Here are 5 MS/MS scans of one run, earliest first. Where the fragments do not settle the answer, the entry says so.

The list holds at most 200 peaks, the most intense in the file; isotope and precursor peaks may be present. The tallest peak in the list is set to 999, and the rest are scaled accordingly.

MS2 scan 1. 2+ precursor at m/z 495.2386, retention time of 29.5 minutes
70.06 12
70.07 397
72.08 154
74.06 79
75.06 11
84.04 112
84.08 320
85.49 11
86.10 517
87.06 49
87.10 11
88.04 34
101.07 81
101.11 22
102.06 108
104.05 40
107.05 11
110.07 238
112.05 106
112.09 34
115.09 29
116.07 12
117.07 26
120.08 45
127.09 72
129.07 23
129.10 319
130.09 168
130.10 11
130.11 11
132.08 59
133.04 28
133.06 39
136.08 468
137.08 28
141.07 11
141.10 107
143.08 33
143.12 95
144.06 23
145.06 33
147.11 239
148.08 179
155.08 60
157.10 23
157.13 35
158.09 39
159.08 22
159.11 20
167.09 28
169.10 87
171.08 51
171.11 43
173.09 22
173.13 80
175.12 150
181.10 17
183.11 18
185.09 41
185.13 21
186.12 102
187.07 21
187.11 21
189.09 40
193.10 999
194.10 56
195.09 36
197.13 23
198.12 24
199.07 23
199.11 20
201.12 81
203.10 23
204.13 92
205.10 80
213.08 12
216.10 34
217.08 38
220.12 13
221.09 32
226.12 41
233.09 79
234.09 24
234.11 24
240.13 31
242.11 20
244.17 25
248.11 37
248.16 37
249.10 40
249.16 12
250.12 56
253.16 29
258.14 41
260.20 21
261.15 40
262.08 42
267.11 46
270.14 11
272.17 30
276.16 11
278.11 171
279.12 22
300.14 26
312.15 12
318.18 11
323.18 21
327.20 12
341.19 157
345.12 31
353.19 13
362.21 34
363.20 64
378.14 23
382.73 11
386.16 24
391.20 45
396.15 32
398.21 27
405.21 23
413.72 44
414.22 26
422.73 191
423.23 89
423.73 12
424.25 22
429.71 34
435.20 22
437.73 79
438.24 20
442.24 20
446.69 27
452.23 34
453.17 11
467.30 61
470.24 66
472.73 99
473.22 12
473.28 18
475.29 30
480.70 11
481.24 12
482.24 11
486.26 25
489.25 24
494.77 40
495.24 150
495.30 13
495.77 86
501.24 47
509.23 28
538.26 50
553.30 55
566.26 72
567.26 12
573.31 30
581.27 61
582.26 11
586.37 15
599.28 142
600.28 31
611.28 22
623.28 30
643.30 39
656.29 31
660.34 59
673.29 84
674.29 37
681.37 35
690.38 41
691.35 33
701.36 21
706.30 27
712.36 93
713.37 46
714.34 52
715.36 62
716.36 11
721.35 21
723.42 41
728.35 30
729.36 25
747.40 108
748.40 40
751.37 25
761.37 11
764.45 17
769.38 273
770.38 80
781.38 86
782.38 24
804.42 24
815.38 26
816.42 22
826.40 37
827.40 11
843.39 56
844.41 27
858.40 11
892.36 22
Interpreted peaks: {"147.11": "y1", "204.13": "y2", "341.19": "y3", "470.24": "y4", "599.28": "y5", "712.36": "y6", "769.38": "y7", "221.09": "b1", "278.11": "b2", "391.20": "b3", "129.10": "y1-H2O", "130.09": "y1-NH3", "186.12": "y2-H2O", "187.11": "y2-NH3", "323.18": "y3-H2O", "452.23": "y4-H2O", "581.27": "y5-H2O", "751.37": "y7-H2O", "193.10": "a1", "250.12": "a2", "363.20": "a3", "495.24": "precursor 2+", "143.12": "internal GI-CO", "167.09": "internal HG-CO", "171.11": "internal GI", "195.09": "internal HG", "249.10": "internal EH-H2O", "267.11": "internal EH", "378.14": "internal EEH-H2O", "396.15": "internal EEH", "453.17": "internal EEHG", "509.23": "internal IEEH", "84.04": "immonium E-H2O", "84.08": "immonium K-NH3", "86.10": "immonium L/I", "101.11": "immonium K", "102.06": "immonium E", "110.07": "immonium H", "136.08": "immonium Y", "87.10": "immonium L/I M+1", "130.11": "y1-H2O M+1", "137.08": "immonium Y M+1", "194.10": "a1 M+1", "279.12": "b2 M+1", "582.26": "y5-H2O M+1", "600.28": "y5 M+1", "713.37": "y6 M+1", "770.38": "y7 M+1"}
Assignment: (cam)-YGIEEHGK
Estimated probability: 90%
Close rivals: none
Monoisotopic mass: 988.4614 Da | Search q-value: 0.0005

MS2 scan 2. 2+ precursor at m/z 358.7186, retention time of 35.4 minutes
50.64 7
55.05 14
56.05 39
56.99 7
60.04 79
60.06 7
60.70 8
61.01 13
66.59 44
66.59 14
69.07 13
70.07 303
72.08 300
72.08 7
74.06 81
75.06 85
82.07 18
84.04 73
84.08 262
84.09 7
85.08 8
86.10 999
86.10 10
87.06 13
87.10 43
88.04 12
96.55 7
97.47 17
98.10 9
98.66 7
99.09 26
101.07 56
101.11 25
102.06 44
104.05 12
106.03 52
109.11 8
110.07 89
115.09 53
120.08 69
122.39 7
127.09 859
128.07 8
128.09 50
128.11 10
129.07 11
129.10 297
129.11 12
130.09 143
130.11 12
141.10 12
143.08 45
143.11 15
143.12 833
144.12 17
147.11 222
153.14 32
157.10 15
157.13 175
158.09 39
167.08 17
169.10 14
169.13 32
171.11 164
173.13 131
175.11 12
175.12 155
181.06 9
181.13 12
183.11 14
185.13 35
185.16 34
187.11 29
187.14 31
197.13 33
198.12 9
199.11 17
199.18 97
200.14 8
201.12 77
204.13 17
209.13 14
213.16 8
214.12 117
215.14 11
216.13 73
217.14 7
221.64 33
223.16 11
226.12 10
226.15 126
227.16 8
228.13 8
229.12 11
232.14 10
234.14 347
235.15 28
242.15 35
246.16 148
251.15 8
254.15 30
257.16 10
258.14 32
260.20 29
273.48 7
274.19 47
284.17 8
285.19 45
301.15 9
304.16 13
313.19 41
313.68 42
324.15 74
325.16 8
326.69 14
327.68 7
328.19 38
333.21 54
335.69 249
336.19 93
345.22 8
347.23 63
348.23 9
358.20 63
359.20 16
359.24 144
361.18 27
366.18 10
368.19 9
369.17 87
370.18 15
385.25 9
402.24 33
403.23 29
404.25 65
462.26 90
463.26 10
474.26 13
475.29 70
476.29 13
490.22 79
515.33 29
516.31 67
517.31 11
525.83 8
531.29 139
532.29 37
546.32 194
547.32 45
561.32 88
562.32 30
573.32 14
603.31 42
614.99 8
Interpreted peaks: no ion series assigned
Assignment: no confident match

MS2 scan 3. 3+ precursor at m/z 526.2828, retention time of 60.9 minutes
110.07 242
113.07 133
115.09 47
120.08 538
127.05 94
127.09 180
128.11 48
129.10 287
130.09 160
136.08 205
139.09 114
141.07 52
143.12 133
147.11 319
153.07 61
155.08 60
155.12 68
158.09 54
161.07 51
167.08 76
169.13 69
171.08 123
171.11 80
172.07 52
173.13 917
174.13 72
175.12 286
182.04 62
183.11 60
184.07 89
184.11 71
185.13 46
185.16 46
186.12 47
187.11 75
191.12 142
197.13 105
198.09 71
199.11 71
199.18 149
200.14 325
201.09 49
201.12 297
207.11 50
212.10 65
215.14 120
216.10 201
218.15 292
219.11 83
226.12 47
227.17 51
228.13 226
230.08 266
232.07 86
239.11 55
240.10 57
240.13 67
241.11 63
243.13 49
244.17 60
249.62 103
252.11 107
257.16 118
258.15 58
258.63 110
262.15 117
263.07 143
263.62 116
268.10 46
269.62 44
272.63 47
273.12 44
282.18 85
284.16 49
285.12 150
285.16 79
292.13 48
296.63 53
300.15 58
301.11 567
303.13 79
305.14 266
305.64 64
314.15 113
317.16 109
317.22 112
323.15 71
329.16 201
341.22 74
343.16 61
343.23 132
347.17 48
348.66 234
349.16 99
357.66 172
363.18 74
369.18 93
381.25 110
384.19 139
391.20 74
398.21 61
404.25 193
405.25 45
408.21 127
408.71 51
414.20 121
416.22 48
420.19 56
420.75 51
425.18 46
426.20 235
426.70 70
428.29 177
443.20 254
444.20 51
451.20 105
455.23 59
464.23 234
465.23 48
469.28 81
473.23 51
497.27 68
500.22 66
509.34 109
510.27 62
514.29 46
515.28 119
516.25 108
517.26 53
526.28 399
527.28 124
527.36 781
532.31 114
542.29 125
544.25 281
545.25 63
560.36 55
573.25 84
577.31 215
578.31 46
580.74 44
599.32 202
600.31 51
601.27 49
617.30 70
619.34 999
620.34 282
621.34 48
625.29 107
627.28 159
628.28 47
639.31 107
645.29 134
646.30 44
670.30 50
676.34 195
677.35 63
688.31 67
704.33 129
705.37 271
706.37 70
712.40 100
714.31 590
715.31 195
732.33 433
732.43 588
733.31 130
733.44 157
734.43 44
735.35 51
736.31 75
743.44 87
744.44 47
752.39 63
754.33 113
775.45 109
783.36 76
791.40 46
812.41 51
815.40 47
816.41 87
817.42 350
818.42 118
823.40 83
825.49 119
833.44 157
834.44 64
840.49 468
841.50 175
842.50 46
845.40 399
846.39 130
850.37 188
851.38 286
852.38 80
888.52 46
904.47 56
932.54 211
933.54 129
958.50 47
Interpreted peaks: {"147.11": "y1", "218.15": "y2", "317.22": "y3", "404.25": "y4", "532.31": "y5", "619.34": "y6", "732.43": "y7", "932.54": "y9", "329.16": "b3", "443.20": "b4", "544.25": "b5", "272.63": "b5 2+", "645.29": "b6", "732.33": "b7", "958.50": "b9", "129.10": "y1-H2O", "130.09": "y1-NH3", "200.14": "y2-H2O", "201.12": "y2-NH3", "514.29": "y5-H2O", "515.28": "y5-NH3", "258.15": "y5-NH3 2+", "263.62": "b5-H2O 2+", "627.28": "b6-H2O", "314.15": "b6-H2O 2+", "714.31": "b7-H2O", "357.66": "b7-H2O 2+", "414.20": "b8-H2O 2+", "617.30": "a6", "704.33": "a7", "526.28": "precursor 3+", "285.12": "internal SQS-H2O", "303.13": "internal SQS", "416.22": "internal LSQS", "405.25": "y4 M+1", "444.20": "b4 M+1", "545.25": "b5 M+1", "620.34": "y6 M+1", "621.34": "y6 M+2", "628.28": "b6-H2O M+1", "646.30": "b6 M+1", "715.31": "b7-H2O M+1", "933.54": "y9 M+1"}
Assignment: RGN(deam)NTTSLLSQSVAK
Estimated probability: 80%
Close rivals: RGNN(deam)TTSLLSQSVAK (10%)
Localization is not certain.

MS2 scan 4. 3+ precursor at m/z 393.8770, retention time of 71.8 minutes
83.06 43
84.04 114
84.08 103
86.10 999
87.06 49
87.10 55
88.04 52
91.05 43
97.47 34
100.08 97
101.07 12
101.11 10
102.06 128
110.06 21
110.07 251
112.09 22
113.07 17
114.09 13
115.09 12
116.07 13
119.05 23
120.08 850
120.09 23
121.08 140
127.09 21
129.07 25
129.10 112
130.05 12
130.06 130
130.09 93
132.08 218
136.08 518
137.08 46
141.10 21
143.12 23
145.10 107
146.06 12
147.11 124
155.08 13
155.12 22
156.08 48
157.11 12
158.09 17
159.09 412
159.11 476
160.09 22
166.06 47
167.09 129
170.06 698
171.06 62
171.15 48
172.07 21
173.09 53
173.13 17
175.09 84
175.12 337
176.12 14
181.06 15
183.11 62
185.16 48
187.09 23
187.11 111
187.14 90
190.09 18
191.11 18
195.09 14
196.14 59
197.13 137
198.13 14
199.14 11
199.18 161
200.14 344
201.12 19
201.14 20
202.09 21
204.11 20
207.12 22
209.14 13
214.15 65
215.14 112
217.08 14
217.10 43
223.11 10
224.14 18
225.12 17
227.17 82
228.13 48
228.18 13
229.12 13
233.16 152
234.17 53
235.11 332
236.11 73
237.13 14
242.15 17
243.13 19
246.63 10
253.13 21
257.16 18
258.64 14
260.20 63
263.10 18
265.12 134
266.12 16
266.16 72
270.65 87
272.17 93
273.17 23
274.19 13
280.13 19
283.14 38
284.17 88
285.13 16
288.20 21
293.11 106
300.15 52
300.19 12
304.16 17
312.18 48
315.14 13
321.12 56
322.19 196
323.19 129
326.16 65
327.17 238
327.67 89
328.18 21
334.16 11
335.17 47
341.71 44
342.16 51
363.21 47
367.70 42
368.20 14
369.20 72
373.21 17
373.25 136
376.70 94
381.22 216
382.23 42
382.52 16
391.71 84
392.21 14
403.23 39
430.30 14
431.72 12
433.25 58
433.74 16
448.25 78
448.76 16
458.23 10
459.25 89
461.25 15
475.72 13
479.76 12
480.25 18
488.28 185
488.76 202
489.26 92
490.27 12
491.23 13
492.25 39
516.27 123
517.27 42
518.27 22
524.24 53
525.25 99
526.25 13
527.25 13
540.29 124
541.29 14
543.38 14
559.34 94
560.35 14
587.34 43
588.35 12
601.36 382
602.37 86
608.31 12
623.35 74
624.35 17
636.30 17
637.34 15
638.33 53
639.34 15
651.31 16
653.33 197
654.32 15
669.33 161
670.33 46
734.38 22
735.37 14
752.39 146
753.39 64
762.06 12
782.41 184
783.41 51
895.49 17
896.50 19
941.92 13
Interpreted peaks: {"175.12": "y1", "369.20": "y2", "516.27": "y3", "258.64": "y3 2+", "653.33": "y4", "327.17": "y4 2+", "752.39": "y5", "376.70": "y5 2+", "433.25": "y6 2+", "315.14": "b2", "157.11": "y1-H2O", "158.09": "y1-NH3", "636.30": "y4-NH3", "735.37": "y5-NH3", "488.76": "y7-NH3 2+", "84.04": "immonium Q-NH3", "86.10": "immonium L/I", "101.07": "immonium Q", "110.07": "immonium H", "112.09": "immonium R-NH3", "120.08": "immonium F", "159.09": "immonium W", "87.10": "immonium L/I M+1", "121.08": "immonium F M+1", "160.09": "immonium W M+1", "176.12": "y1 M+1", "327.67": "y4 2+ M+1", "489.26": "y7-NH3 2+ M+1", "517.27": "y3 M+1", "518.27": "y3 M+2", "753.39": "y5 M+1"}
Assignment: WQIVHFH(cam)R
Estimated probability: 55%
Close rivals: WQIVH(cam)FHR (20%)
Localization is not certain.

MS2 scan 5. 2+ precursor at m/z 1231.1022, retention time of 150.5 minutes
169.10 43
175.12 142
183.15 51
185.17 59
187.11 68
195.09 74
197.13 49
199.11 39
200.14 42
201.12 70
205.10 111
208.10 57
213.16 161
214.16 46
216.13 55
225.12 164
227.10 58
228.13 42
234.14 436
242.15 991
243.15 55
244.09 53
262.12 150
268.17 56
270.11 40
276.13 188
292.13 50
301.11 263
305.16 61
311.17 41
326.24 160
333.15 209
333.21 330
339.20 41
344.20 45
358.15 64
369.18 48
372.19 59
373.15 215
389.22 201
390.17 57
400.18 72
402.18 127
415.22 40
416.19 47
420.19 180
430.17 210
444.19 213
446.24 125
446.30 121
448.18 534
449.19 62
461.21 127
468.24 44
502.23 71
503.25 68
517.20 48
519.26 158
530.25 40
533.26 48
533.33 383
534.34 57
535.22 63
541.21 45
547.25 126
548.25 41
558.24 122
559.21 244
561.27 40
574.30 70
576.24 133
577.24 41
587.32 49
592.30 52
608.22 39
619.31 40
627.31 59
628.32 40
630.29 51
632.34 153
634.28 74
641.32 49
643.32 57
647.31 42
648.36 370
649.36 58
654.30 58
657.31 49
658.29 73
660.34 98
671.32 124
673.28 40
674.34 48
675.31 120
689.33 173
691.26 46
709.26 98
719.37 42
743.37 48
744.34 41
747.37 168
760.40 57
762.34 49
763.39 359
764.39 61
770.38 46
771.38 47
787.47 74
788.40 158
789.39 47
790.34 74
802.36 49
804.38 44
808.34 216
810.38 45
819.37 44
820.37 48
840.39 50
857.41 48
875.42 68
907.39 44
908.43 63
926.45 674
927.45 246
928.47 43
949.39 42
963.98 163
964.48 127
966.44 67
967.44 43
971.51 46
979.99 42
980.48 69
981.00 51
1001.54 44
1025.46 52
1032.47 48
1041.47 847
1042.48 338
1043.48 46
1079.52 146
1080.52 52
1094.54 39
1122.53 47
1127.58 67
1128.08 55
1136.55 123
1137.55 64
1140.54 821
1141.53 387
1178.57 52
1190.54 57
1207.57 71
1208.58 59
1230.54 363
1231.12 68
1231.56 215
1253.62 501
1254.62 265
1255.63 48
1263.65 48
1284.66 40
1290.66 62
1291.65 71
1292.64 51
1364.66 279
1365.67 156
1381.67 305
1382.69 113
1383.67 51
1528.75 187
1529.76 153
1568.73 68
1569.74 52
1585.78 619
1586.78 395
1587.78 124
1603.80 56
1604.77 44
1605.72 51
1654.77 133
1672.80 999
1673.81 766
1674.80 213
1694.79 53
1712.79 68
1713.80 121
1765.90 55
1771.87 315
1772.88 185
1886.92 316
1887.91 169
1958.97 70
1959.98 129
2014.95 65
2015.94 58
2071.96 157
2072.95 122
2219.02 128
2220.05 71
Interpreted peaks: {"234.14": "y2", "333.21": "y3", "446.30": "y4", "533.33": "y5", "648.36": "y6", "763.39": "y7", "926.45": "y8", "1041.47": "y9", "1140.54": "y10", "1253.62": "y11", "627.31": "y11 2+", "1381.67": "y12", "1528.75": "y13", "1585.78": "y14", "1672.80": "y15", "1771.87": "y16", "1886.92": "y17", "2014.95": "y19", "2071.96": "y20", "2219.02": "y21", "242.15": "b2", "389.22": "b3", "446.24": "b4", "503.25": "b5", "574.30": "b6", "689.33": "b7", "788.40": "b8", "875.42": "b9", "1079.52": "b11", "1207.57": "b12", "216.13": "y2-H2O", "908.43": "y8-H2O", "1122.53": "y10-H2O", "1364.66": "y12-NH3", "1568.73": "y14-NH3", "1654.77": "y15-H2O", "225.12": "b2-NH3", "372.19": "b3-NH3", "671.32": "b7-H2O", "770.38": "b8-H2O", "771.38": "b8-NH3", "857.41": "b9-H2O", "1190.54": "b12-NH3", "214.16": "a2", "760.40": "a8", "169.10": "internal VS-H2O", "185.17": "internal IV-CO", "187.11": "internal VS", "201.12": "internal SL", "205.10": "internal FG", "213.16": "internal IV", "244.09": "internal GAN(deam)", "262.12": "internal FGG", "276.13": "internal QF", "292.13": "internal SGF", "301.11": "internal GGAN(deam)", "333.15": "internal QFG", "415.22": "internal DSLV", "420.19": "internal SGFQ", "243.15": "b2 M+1", "534.34": "y5 M+1", "649.36": "y6 M+1", "764.39": "y7 M+1", "789.39": "b8 M+1", "927.45": "y8 M+1", "1042.48": "y9 M+1", "1043.48": "y9 M+2", "1080.52": "b11 M+1", "1141.53": "y10 M+1", "1208.58": "b12 M+1", "1254.62": "y11 M+1", "1255.63": "y11 M+2", "1365.67": "y12-NH3 M+1", "1529.76": "y13 M+1", "1569.74": "y14-NH3 M+1", "1586.78": "y14 M+1", "1587.78": "y14 M+2", "1673.81": "y15 M+1", "1674.80": "y15 M+2", "1772.88": "y16 M+1", "1887.91": "y17 M+1", "2015.94": "y19 M+1", "2072.95": "y20 M+1"}
Assignment: IQFGGAN(deam)VSGFQIVDYDDSLVSK selected as M+1
Estimated probability: 90%
Close rivals: none
Monoisotopic mass: 2459.1856 Da

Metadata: Species: Mus musculus. Conditions of this sample: genotype: wild type. Digestion: trypsin. Fragmentation was carried out by HCD, with Q Exactive Plus as the instrument.